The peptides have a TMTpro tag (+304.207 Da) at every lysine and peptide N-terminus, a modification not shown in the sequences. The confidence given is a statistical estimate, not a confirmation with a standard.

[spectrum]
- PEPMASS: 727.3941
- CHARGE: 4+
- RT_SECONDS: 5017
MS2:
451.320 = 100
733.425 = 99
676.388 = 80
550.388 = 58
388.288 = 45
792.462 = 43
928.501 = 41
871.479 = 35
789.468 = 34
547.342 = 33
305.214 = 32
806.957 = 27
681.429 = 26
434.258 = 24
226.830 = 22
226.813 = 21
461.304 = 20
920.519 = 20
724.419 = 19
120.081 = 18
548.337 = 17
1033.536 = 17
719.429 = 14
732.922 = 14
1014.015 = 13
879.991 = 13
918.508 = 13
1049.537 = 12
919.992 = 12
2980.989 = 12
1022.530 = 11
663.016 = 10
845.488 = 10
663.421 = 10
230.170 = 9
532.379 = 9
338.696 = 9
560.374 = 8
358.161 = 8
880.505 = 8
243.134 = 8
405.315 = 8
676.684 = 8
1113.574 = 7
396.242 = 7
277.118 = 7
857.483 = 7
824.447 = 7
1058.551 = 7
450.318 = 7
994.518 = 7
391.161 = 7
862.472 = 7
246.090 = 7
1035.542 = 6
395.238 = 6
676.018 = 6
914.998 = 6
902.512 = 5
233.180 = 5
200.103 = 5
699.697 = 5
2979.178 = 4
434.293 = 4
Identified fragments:
y(1)	451.320
y(2)	550.388
y(3)	681.429
y(4)	792.462
y(6)	920.519
b(1)	434.258
b(2)	547.342
b(3)	676.388
b(4)	789.468
b(5)	918.508
b(6)	1033.536
b(7)²⁺	733.425
b(8)²⁺	806.957
b(9)²⁺	871.479
b(10)²⁺	928.501
b(12)²⁺	1022.530
b(14)²⁺	1113.574
y(1)-NH3	434.293
y(2)-H2O	532.379
y(3)-H2O	663.421
b(7)-H2O²⁺	724.419
b(9)-H2O²⁺	862.472
b(10)-NH3²⁺	919.992
b(12)-NH3²⁺	1014.015
b(13)-NH3²⁺	1049.537
internal-IE	243.134
internal-NM	246.090
internal-FE	277.118
internal-LED	358.161
internal-FEN	391.161
internal-DK	548.337
internal-EDKF	824.447
F immonium	120.081
tag ion	305.214
Best candidate: EIELEDKFENMGAQ(-17.03)MVK, tentative, 55%

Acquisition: Protein cleavage by trypsin. The mass spectrometer was Orbitrap Fusion Lumos.